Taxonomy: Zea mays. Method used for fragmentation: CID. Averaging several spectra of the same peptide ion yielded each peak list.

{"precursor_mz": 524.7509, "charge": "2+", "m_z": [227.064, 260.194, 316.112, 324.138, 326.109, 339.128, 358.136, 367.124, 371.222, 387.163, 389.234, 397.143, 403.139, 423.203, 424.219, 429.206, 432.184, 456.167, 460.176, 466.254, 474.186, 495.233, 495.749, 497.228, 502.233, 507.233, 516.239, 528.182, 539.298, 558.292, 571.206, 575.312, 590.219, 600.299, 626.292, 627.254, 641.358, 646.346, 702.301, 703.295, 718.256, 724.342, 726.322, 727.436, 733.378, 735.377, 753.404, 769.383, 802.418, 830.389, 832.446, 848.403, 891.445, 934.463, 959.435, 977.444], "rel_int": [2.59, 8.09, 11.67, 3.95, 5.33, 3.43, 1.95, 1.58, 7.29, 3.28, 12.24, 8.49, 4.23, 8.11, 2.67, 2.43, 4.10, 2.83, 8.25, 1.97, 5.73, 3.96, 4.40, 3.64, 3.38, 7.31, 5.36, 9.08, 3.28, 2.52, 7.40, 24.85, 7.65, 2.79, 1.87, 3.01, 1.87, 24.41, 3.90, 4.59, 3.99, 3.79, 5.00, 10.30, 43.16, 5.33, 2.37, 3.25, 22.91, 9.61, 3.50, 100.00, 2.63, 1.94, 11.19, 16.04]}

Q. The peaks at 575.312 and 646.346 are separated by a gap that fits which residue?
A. The spacing of 71.034 matches alanine (A), whose residue mass is 71.037.

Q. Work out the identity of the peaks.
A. 260.194 (y2 +LK), 389.234 (y3 +E), 575.312 (y4 +W), 646.346 (y5 +A), 733.378 (y6 +S), 848.403 (y7 +D), 977.444 (y8 +E), 316.112 (b3 +AED), 403.139 (b4 +S), 371.222 (y3-H2O), 830.389 (y7-H2O), 959.435 (y8-H2O), 456.167 (b5-H2O), 387.163 (internal-AWE), 429.206 (internal-WEL), 460.176 (internal-DSAW), 474.186 (internal-SAWE)

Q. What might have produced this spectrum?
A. AEDSAWELK
Conf.: 0.99

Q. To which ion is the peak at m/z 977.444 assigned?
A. What appears at m/z 977.444 is y8, namely the last 8 residues (EDSAWELK), charge 1+.

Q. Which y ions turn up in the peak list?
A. y2, y3, y4, y5, y6, y7 and y8.

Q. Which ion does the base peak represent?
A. The peak at m/z 848.403 is y7: the last 7 residues (DSAWELK), charge 1+.